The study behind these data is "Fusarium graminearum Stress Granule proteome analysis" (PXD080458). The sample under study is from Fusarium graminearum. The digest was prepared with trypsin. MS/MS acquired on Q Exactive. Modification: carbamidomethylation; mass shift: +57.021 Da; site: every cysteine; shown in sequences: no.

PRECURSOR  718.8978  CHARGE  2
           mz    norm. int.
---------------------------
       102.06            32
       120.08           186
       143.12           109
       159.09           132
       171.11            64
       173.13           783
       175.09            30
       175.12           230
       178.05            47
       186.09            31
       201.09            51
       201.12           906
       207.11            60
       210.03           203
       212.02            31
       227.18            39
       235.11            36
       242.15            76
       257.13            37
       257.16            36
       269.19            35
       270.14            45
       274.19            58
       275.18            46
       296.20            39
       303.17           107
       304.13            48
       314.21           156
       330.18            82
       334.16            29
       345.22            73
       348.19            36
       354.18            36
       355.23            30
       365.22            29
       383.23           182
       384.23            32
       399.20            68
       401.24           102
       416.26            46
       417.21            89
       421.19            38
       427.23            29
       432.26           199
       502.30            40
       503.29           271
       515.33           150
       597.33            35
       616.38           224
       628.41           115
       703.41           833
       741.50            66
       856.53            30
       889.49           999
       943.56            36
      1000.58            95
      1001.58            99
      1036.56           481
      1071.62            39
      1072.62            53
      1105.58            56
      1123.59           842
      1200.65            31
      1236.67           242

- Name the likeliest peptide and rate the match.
    SLLSFWSLASAVR (confidence 99%)

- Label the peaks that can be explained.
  [(889.49, "y8"), (201.12, "b2"), (1123.59, "y10"), (703.41, "y7"), (173.13, "a2"), (1036.56, "y9"), (503.29, "y5"), (1236.67, "y11"), (175.12, "y1"), (616.38, "y6"), (432.26, "y4"), (120.08, "Imm-F"), (383.23, "b4-H2O"), (314.21, "b3"), (159.09, "Imm-W"), (401.24, "b4"), (330.18, "internal LSF-H2O"), (345.22, "y3"), (207.11, "internal SF-CO"), (274.19, "y2"), (1105.58, "y10-H2O"), (227.18, "internal LL"), (296.20, "b3-H2O"), (421.19, "internal SFW"), (257.16, "y2-NH3"), (348.19, "internal LSF"), (235.11, "internal SF"), (334.16, "internal FW")]
Likely interfering peptide: GIGQAVAIGLAEAGSDIILVQR, 3+, precursor 717.74. Ions: b2 171.11, b5 427.23, y4 515.33, b7 597.33, y5 628.41, y6 741.50, y7 856.53, y8 943.56, y9 1000.58, y10 1071.62